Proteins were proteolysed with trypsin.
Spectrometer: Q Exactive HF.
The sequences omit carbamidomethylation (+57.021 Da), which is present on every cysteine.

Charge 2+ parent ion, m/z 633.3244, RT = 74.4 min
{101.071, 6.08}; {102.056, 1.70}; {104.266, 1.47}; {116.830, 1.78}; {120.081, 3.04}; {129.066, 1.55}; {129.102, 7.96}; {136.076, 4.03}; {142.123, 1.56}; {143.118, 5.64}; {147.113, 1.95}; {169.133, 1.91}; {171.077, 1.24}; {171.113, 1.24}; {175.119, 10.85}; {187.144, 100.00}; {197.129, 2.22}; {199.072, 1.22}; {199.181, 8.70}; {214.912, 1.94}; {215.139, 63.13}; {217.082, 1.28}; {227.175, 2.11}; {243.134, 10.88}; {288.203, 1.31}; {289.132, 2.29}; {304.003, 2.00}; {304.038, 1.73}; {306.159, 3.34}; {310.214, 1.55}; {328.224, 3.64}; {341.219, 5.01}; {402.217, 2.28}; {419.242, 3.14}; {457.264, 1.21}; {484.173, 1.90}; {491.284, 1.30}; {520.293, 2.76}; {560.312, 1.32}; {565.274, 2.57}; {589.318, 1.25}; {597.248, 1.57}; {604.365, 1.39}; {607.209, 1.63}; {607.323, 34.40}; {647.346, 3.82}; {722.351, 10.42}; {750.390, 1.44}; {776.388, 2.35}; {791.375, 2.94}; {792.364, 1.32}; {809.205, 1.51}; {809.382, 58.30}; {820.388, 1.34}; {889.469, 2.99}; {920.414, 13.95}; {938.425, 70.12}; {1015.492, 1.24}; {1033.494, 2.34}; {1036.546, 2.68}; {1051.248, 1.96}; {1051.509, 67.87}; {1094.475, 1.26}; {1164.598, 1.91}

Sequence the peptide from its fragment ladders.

The precursor has m/z 633.3244 and charge 2+, which gives a neutral mass of 1264.634 Da.

y ions in order from the C-terminus, measured from water plus a proton (19.018):
y1 175.119: +156.101 = R
y2 306.159: +131.040 = M
y3 419.242: +113.083 = L/I
y4 520.293: +101.051 = T
y5 607.323: +87.030 = S
y6 722.351: +115.028 = D
y7 809.382: +87.031 = S
y8 938.425: +129.043 = E
y9 1051.509: +113.084 = L/I
y10 1164.598: +113.089 = L/I
From the last y ion to the whole peptide (MH+): 101.04 = T

Here is the b series, read from the N-terminus and starting from a proton (1.007):
b2 215.139: +214.132 = a gap that fits L/I + T (order open)
b3 328.224: +113.085 = L/I
b4 457.264: +129.040 = E

matched_peptide = TLIESDSTLMR; calculated_mass = 1264.633 Da. These steps cannot tell L from I.

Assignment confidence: firm
Fragment annotation: 102.056 immonium E; 175.119 y(1); 187.144 a(2); 197.129 b(2)-18; 199.072 internal ES-18; 199.181 internal LI-28; 215.139 b(2); 217.082 internal ES; 227.175 internal LI; 243.134 internal IE; 289.132 y(2)-17; 306.159 y(2); 310.214 b(3)-18; 328.224 b(3); 402.217 y(3)-17; 419.242 y(3); 457.264 b(4); 520.293 y(4); 589.318 y(5)-18; 607.323 y(5); 722.351 y(6); 791.375 y(7)-18; 809.382 y(7); 920.414 y(8)-18; 938.425 y(8); 1033.494 y(9)-18; 1051.509 y(9); 1164.598 y(10)
Probable second peptide in the scan: SSTDVDEKFLESSGQIR (3+, m/z 633.31): 288.203 y(2); 560.312 y(5); 647.346 y(6); 776.388 y(7); 889.469 y(8); 1036.546 y(9)